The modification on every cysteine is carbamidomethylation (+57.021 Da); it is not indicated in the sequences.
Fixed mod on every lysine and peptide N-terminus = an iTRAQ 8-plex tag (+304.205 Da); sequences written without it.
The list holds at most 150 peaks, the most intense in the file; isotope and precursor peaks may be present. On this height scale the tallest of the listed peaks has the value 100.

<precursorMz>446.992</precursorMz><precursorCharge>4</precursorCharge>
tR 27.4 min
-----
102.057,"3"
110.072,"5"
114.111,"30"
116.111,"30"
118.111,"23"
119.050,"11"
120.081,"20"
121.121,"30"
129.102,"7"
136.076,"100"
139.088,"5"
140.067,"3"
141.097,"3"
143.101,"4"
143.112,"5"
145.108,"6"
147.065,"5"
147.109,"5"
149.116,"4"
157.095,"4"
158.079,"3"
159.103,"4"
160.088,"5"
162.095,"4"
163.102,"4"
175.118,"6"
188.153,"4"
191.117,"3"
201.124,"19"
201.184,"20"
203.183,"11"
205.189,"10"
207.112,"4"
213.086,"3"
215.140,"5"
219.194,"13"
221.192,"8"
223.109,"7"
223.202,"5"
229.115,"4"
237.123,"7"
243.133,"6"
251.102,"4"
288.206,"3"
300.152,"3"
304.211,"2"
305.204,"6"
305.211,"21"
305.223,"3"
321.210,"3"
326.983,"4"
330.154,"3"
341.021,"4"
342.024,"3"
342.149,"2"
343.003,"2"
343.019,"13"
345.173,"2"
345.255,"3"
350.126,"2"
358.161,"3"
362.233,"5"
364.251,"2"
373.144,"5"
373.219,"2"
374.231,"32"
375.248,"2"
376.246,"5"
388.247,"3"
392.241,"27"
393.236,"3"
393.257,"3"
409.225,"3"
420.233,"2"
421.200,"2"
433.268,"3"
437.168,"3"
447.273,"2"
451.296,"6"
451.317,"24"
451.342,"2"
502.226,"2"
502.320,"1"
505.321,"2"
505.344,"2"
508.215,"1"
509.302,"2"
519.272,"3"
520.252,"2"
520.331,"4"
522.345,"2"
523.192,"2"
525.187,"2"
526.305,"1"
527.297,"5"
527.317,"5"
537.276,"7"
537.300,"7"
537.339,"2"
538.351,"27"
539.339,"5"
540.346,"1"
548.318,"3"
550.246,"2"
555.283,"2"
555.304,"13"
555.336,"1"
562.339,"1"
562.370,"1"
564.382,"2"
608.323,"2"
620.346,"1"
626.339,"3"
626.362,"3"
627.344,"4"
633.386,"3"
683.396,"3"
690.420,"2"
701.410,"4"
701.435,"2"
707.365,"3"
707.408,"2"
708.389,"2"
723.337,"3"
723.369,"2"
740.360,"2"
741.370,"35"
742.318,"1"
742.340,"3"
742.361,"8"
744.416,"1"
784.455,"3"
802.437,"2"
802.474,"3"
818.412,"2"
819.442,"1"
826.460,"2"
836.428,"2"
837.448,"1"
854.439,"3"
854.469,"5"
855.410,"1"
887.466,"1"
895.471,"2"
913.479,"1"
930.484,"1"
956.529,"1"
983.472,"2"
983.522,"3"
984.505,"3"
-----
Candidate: SYADLETYSK
ID confidence: near certain, 99%
Other possibilities: none close
Modifications: only the fixed ones
Formula: C66[13C]14H125N17[15N]2O26
Bond coverage: 9 of 9
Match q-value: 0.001
Precursor neutral mass: 1783.939 Da
Order not shown by the fragments: none
Peak labels:
y1	451.317
y2	538.351
y3	701.410
y4	802.474
b1	392.241
b2	555.304
b3	626.339
b4	741.370
b5	854.469
y2-H2O	520.331
y3-H2O	683.396
y4-H2O	784.455
y5-H2O	913.479
b2-H2O	537.300
b3-H2O	608.323
b4-H2O	723.369
b5-H2O	836.428
a1	364.251
a2	527.317
a5	826.460
internal ADL	300.152
internal DLE	358.161
imm. Y	136.076
intact tag	305.211
reporter	114.111
reporter	116.111
reporter	118.111
reporter	121.121

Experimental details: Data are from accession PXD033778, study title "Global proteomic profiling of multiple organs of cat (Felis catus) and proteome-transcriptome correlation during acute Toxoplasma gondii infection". The sample was taken from Felis catus. Tissue lysed in urea/thiourea, trypsin digestion, 8-plex iTRAQ labelling, SCX into 20 fractions, nanoLC on C18, TripleTOF 5600 data-dependent acquisition. Recorded for this sample: time: 7 days post-infection. The enzyme used for digestion was trypsin. The data come from TripleTOF 5600.